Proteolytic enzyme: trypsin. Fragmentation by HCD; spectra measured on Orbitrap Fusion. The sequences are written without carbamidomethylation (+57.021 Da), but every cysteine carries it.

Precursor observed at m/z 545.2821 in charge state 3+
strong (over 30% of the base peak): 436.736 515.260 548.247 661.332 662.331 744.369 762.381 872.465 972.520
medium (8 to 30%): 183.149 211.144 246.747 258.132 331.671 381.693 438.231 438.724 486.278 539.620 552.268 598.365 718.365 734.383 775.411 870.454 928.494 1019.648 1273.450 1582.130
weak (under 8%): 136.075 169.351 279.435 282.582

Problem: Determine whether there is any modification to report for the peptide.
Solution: No, none to report.

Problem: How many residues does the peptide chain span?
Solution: It has 13 residues.

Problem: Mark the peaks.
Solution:
183.149 → int PL-CO
211.144 → int PL
258.132 → y4²⁺
331.671 → y5²⁺
381.693 → b6²⁺
436.736 → y7²⁺
515.260 → y4
548.247 → b4
661.332 → b5
662.331 → y5
734.383 → a6
744.369 → b6-H2O
762.381 → b6
775.411 → y6
872.465 → y7
972.520 → b8

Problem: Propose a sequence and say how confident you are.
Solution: RFEDLTPLFPNER
How sure: 99%

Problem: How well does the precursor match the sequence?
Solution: The m/z should be 545.2826 in theory, so the error is -0.9 ppm.

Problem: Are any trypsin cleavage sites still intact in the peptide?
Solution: missed=1; after R1.